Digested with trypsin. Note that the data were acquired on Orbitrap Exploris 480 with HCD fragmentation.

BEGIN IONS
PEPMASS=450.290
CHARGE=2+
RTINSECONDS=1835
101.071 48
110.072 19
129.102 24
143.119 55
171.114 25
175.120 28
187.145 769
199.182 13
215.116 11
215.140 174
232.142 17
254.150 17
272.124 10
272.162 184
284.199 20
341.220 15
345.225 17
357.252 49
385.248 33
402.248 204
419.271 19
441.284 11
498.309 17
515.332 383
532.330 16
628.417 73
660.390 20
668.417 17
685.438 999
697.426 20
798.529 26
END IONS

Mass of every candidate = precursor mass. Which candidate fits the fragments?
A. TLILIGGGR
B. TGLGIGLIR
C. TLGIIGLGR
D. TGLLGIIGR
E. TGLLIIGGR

(C)
How many b and y ions does each candidate match? 5 for A, 4 for B, 11 for C, 8 for D and 8 for E.

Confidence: confident
Peak labels: 143.119: internal LG-CO; 171.114: internal LG; 175.120: y(1)+; 187.145: a(2)+; 215.116: y(2)-NH3+; 215.140: b(2)+; 232.142: y(2)+; 254.150: b(3)-H2O+; 272.162: b(3)+; 284.199: internal LGI; 341.220: internal GIIG; 345.225: y(3)+; 357.252: a(4)+; 385.248: b(4)+; 402.248: y(4)+; 441.284: prec-H2O++; 498.309: y(5)-NH3+; 515.332: y(5)+; 628.417: y(6)+; 668.417: y(7)-NH3+; 685.438: y(7)+; 798.529: y(8)+